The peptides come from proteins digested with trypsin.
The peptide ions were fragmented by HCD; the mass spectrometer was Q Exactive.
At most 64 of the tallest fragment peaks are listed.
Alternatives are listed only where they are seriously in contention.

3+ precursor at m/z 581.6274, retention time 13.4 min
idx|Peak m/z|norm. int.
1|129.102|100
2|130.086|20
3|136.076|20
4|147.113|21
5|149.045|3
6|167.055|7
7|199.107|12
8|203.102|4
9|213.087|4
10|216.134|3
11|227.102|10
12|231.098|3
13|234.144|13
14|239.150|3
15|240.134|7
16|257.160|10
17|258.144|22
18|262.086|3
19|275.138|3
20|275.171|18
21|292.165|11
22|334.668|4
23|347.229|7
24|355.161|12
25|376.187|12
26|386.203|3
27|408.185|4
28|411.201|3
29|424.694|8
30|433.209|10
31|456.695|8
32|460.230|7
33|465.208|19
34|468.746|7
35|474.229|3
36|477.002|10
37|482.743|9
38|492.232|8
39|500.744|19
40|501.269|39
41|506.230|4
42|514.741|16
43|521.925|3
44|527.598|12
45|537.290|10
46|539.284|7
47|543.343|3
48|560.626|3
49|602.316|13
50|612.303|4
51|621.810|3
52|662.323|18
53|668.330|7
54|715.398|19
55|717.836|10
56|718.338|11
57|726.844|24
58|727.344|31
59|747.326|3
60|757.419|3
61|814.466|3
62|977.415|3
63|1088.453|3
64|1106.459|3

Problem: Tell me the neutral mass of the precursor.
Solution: By the relation M = (m/z − 1.00728) × 3, M is 1741.860 Da.

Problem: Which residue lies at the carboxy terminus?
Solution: That is lysine (K).

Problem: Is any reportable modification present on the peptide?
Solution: Yes, as follows: oxidation on M6.

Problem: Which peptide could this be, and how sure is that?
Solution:
  KRHDMM[Oxidation]NVLTPEQK (98%)

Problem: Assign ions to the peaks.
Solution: 129.10 = y1-H2O; 501.27 = y4; 258.14 = y2-NH3; 147.11 = y1; 130.09 = y1-NH3; 465.21 = b7(2+); 715.40 = y6; 275.17 = y2; 514.74 = b8(2+); 602.32 = y5; 355.16 = int. PEQ; 537.29 = b4; 257.16 = y2-H2O; 456.70 = b7-NH3(2+); 668.33 = b5; 408.19 = b6(2+); 334.67 = b5(2+); 506.23 = b8-NH3(2+); 621.81 = b10(2+); 386.20 = y3-H2O; 814.47 = y7

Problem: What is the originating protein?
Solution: Periplasmic protein CpxP (VSAL_I2796, B6EN62), residues 139 to 152.